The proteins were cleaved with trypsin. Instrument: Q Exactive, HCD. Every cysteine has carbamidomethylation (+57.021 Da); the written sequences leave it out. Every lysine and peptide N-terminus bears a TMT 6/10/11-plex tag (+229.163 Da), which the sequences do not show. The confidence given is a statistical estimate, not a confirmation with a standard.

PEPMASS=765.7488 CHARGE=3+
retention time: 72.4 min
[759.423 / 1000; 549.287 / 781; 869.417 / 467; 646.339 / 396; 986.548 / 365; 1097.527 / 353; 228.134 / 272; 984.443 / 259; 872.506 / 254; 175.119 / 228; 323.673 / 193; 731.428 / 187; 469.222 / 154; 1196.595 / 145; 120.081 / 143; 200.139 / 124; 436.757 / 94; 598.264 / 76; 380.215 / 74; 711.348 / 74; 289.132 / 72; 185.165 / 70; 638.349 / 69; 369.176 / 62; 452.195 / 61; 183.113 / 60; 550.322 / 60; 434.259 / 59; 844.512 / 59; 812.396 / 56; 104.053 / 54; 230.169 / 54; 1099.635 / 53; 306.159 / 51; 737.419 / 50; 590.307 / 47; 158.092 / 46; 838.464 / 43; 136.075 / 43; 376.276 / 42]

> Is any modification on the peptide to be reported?
No, there is none to report.

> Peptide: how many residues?
The peptide is 18 residues long.

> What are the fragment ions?
175.119 y1+, 306.159 y2+, 469.222 y3+, 598.264 y4+, 711.348 y5+, 812.396 y6+, 869.417 y7+, 984.443 y8+, 1097.527 y9+, 1196.595 y10+, 434.259 b2+, 549.287 b3+, 646.339 b4+, 759.423 b5+, 872.506 b6+, 986.548 b7+, 1099.635 b8+, 158.092 y1-NH3+, 289.132 y2-NH3+, 452.195 y3-NH3+, 731.428 a5+, 844.512 a6+, 200.139 internal-LN-CO, 228.134 internal-LN, 104.053 imm M, 120.081 imm F, 136.075 imm Y, 230.169 cleaved tag

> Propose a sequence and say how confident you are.
  GFDPLLNLVLDGTIEYMR: confident

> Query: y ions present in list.
y1, y2, y3, y4, y5, y6, y7, y8, y9 and y10.

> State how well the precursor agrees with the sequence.
Calc. m/z 765.7467, error +2.7 ppm.